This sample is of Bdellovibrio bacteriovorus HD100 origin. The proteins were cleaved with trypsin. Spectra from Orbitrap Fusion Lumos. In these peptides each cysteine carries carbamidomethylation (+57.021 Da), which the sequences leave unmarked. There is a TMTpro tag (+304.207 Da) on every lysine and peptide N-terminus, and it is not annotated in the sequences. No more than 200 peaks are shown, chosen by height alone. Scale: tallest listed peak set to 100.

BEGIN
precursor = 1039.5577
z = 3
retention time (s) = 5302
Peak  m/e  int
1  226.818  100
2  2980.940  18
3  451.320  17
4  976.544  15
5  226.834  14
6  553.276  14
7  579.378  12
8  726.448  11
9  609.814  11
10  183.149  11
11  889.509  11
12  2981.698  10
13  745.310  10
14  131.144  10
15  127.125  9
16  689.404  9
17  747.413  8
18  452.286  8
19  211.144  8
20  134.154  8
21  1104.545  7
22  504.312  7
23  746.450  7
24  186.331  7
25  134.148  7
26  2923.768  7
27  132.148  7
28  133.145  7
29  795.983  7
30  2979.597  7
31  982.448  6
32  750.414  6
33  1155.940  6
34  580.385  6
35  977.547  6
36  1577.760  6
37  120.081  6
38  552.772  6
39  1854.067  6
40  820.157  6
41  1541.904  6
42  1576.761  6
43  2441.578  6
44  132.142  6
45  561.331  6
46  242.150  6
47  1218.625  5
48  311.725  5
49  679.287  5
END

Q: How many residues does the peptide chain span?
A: It contains 21 residues.

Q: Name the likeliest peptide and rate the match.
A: AQGWDNQLETEPIIQLSYFQK (confidence 0.99)

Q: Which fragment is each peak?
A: imm. F = 120.081, tag reporter = 127.125, tag reporter = 131.144, tag reporter = 132.142, tag reporter = 132.148, tag reporter = 133.145, tag reporter = 134.148, tag reporter = 134.154, y(1) = 451.320, internal PIIQ = 452.286, b(2) = 504.312, b(3) = 561.331, y(2) = 579.378, y(2) iso1 = 580.385, y(3) = 726.448, b(4) = 747.413, y(4) = 889.509, y(5) = 976.544, y(5) iso1 = 977.547, b(7) = 1104.545, b(11) = 1576.761, b(11) iso1 = 1577.760

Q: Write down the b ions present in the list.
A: b2, b3, b4, b7 and b11.

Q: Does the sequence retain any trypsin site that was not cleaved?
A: Zero.

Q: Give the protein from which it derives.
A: Lipid A deacylase LpxR family protein (Bd1966, Q6MLP1), residues 161 to 181.